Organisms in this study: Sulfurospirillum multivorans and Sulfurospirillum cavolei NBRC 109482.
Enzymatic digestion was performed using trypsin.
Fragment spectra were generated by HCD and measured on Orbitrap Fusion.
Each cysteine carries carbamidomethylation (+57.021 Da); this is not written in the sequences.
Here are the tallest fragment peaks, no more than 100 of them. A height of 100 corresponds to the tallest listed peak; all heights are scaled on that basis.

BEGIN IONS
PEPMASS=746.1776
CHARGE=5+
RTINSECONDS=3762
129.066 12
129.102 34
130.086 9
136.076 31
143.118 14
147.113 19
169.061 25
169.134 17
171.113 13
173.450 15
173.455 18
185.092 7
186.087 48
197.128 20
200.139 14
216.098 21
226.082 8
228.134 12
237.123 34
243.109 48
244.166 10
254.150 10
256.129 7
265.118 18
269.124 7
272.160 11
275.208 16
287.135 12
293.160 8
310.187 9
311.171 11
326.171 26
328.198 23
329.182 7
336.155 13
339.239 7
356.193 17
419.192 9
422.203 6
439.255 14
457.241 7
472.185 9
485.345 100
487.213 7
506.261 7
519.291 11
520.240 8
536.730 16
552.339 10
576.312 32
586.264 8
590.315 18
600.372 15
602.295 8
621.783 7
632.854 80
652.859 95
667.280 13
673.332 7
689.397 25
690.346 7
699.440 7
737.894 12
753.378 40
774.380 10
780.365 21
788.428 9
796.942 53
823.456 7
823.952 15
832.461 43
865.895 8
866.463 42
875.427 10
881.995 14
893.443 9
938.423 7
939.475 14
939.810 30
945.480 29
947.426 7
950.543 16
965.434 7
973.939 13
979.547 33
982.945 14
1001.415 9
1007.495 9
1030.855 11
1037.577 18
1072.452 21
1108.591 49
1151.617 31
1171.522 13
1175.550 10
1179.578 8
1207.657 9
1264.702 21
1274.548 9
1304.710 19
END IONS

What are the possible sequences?
GQGITYATTPMGADHTAGYAVATNILNSGGHVDPLKK
Estimated probability: 99%

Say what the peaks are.
y1 147.113
y2 275.208
y4 485.345
y5 600.372
y6 699.440
y9 950.543
y10 1037.577
y10++ 519.291
y11 1151.617
y11++ 576.312
y12 1264.702
y12++ 632.854
y13++ 689.397
y15++ 796.942
y16++ 832.461
y17++ 881.995
y23+++ 788.428
y28+++ 945.480
b2 186.087
b3 243.109
b4 356.193
b5 457.241
b9 893.443
b18++ 865.895
b19++ 947.426
b20++ 982.945
b24++ 1175.550
y1-H2O 129.102
y1-NH3 130.086
y16-H2O++ 823.456
y16-NH3++ 823.952
b2-NH3 169.061
b3-NH3 226.082
b6-H2O 602.295
b7-H2O 673.332
b8-H2O 774.380
b9-H2O 875.427
b19-H2O++ 938.423
b20-H2O++ 973.939
a4 328.198
internal GA 129.066
internal GI-CO 143.118
internal GI 171.113
internal NI-CO 200.139
internal TN 216.098
internal NI 228.134
internal TY-CO 237.123
internal GIT-H2O 254.150
internal TY 265.118
internal ATN-H2O 269.124
internal GIT 272.160
internal ATN 287.135
internal TNI-H2O 311.171
internal DPL 326.171
internal TNI 329.182
internal TYA 336.155
internal PLK 339.239
internal PMGAD 472.185
immonium Y 136.076
Another precursor seems to contribute: STPVEILYSQVEK, charge 2, m/z 746.90; its peaks: y5 590.315, y6 753.378, y7 866.463, y8 979.547, y9 1108.591, y10 1207.657, y11 1304.710